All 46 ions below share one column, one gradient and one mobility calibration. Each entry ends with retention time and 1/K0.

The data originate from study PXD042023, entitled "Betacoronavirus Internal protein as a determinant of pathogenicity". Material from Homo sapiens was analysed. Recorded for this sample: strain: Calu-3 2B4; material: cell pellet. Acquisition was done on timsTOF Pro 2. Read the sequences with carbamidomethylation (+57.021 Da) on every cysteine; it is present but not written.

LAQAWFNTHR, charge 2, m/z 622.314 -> 1/K0 0.934, RT 24.7 min
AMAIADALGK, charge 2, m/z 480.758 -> 1/K0 0.816, RT 30.8 min
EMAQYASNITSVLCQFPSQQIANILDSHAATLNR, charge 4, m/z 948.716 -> 1/K0 1.121, RT 54.3 min
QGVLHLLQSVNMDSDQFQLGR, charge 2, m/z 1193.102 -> 1/K0 1.280, RT 46.3 min
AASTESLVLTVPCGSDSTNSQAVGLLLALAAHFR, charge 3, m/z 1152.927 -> 1/K0 1.294, RT 56.9 min
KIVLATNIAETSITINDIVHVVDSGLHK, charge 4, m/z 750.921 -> 1/K0 0.977, RT 51.8 min
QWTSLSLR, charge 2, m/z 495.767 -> 1/K0 0.841, RT 32.3 min
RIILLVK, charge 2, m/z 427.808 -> 1/K0 0.811, RT 25.3 min
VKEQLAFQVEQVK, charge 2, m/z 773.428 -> 1/K0 1.037, RT 28.8 min
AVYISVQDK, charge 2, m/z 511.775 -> 1/K0 0.840, RT 22.5 min
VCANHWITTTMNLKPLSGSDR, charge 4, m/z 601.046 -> 1/K0 0.877, RT 37.6 min
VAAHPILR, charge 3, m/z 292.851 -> 1/K0 0.699, RT 12.5 min
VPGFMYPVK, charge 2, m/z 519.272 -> 1/K0 0.844, RT 35.4 min
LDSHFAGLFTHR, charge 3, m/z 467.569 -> 1/K0 0.778, RT 31.7 min
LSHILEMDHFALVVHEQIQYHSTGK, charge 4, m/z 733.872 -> 1/K0 0.927, RT 40.1 min
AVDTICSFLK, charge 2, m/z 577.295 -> 1/K0 0.896, RT 39.0 min
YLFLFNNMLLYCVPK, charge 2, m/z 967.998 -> 1/K0 1.166, RT 55.3 min
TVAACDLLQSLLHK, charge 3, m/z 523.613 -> 1/K0 0.796, RT 46.0 min
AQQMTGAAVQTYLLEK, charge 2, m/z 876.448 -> 1/K0 1.114, RT 38.1 min
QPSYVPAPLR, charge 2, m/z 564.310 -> 1/K0 0.882, RT 29.6 min
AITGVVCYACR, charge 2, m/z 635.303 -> 1/K0 0.939, RT 28.2 min
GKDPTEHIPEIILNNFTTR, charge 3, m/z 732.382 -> 1/K0 0.916, RT 42.3 min
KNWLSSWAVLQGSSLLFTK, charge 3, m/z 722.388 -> 1/K0 0.894, RT 51.9 min
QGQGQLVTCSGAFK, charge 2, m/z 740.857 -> 1/K0 0.977, RT 24.8 min
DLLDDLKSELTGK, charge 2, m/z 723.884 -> 1/K0 1.019, RT 50.3 min
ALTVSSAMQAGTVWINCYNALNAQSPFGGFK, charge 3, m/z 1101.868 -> 1/K0 1.120, RT 54.2 min
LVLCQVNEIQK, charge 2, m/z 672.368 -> 1/K0 0.956, RT 30.8 min
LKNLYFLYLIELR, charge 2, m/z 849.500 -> 1/K0 1.121, RT 51.4 min
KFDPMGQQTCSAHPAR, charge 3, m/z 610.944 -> 1/K0 0.817, RT 15.3 min
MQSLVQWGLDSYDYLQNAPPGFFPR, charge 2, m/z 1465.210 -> 1/K0 1.427, RT 55.3 min
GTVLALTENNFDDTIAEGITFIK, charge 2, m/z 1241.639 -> 1/K0 1.281, RT 54.5 min
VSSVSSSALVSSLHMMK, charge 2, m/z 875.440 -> 1/K0 1.212, RT 37.8 min
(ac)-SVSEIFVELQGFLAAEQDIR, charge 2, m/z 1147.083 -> 1/K0 1.379, RT 58.6 min
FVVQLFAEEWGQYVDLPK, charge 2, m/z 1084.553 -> 1/K0 1.250, RT 55.6 min
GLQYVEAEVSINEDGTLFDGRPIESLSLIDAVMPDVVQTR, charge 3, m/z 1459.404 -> 1/K0 1.271, RT 56.2 min
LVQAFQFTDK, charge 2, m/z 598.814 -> 1/K0 0.915, RT 34.7 min
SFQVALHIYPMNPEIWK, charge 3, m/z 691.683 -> 1/K0 0.961, RT 47.7 min
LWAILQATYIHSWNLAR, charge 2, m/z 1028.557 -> 1/K0 1.247, RT 50.3 min
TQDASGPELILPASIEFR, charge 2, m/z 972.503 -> 1/K0 1.157, RT 48.5 min
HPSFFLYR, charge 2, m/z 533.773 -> 1/K0 0.863, RT 30.8 min
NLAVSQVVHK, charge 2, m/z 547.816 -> 1/K0 0.875, RT 18.7 min
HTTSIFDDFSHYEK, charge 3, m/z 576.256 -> 1/K0 0.873, RT 34.3 min
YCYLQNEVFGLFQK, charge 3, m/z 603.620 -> 1/K0 0.866, RT 49.5 min
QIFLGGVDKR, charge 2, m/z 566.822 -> 1/K0 0.889, RT 23.2 min
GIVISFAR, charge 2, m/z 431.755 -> 1/K0 0.794, RT 35.0 min
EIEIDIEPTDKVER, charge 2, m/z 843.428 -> 1/K0 1.117, RT 33.7 min